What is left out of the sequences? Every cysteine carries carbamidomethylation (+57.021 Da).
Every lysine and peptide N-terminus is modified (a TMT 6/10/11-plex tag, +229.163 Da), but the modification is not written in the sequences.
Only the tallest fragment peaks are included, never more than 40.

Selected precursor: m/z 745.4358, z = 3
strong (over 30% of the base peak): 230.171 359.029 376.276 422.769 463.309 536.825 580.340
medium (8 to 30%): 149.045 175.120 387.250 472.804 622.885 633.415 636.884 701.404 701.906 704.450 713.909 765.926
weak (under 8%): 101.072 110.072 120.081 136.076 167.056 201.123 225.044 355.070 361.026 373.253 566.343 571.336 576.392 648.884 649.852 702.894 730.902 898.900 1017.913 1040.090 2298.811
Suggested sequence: GKEAVESLEEAGLSK
Match confidence: very high
PTMs: only the fixed ones | Chemical formula: C89[13C]12H171N20[15N]3O32 | Calculated monoisotopic mass: 2233.2774 Da | Explained intensity: 65% | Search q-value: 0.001 | Order not fixed by the main ion series: G1-E3, V5-E6
Fragment assignments:
- 230.171: cleaved tag
- 463.309: y2+
- 580.340: b7++
- 536.825: b6++
- 376.276: y1+
- 422.769: b4++
- 701.906: b9++ iso1
- 701.404: b9++
- 387.250: b3++
- 633.415: y4+
- 636.884: b8++
- 765.926: b10++
- 704.450: y5+
- 571.336: b7-H2O++
- 576.392: y3+
- 201.123: int. SL

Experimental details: The sample comes from Mus musculus. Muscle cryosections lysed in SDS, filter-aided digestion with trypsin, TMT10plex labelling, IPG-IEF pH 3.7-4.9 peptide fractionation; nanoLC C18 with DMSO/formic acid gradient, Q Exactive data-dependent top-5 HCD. Sample conditions: strain: C57BL/6 background; material: tibialis anterior muscle; health: mixed: healthy and Duchenne muscular dystrophy models; time: 80 weeks of age; multiplexed genotypes: wild type, mdx, mdx52 (3 mice each); fraction: IEF fraction 51. The proteins had been digested by trypsin. These are HCD spectra acquired on Q Exactive.